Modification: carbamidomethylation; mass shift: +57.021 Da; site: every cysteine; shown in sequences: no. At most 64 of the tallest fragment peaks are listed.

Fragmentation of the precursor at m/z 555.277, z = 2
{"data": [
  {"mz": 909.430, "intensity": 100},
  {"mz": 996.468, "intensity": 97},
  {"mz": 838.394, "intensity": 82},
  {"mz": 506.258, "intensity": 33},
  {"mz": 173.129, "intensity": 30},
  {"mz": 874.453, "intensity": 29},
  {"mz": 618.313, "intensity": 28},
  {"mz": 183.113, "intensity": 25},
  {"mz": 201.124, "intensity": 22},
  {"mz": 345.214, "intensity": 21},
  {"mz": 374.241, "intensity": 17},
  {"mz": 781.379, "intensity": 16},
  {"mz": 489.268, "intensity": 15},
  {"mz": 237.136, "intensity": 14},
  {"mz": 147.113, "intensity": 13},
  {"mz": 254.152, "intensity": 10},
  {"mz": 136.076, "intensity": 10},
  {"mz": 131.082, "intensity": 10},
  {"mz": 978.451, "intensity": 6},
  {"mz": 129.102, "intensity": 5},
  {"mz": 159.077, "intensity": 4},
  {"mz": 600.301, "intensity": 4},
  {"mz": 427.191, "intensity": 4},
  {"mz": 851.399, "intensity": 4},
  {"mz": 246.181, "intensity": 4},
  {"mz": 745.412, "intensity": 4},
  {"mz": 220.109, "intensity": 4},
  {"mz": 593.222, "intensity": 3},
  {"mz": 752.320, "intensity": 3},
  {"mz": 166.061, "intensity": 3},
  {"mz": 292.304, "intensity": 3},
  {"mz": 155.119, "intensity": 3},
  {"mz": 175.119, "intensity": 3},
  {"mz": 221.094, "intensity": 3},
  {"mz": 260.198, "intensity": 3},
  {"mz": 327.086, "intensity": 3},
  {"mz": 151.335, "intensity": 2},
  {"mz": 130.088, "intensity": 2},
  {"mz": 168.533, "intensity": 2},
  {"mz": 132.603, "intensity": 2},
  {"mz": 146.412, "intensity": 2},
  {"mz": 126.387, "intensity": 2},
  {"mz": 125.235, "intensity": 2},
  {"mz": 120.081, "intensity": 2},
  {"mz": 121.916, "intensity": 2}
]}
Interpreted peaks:
147.11 y1
246.18 y2
374.24 y4
489.27 y5
618.31 y6
781.38 y7
838.39 y8
909.43 y9
996.47 y10
201.12 b2
129.10 y1-H2O
130.09 y1-NH3
600.30 y6-H2O
978.45 y10-H2O
183.11 b2-H2O
254.15 b3-H2O
173.13 a2
131.08 int SA-CO
159.08 int SA
221.09 int GY
136.08 imm(Y)
Best candidate: LSAGYEDGAVK
Reliability: high
Alternatives: none in contention
Modifications: none | Molecular formula: C48H76N12O18 | Monoisotopic mass: 1108.5401 Da | Explained intensity: 77% | Backbone bonds with an ion: 9 of 10 | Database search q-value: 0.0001 | Species: Trichoplusia ni | Measured neutral mass: 1108.539 Da | Order taken from the database: G8-A9

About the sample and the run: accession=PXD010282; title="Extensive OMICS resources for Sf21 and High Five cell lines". Species listed for the study: Spodoptera frugiperda and Trichoplusia ni. Sample details: strain: High Five; material: cells; extract: tryptic peptides, high pH reversed-phase prefractionated; method: MaxQuant Andromeda peak list, HCD FTMS. The protein sample was treated with trypsin for digestion. Peaks come from MaxQuant's processed lists, in which most multiply charged fragments are given as 1+.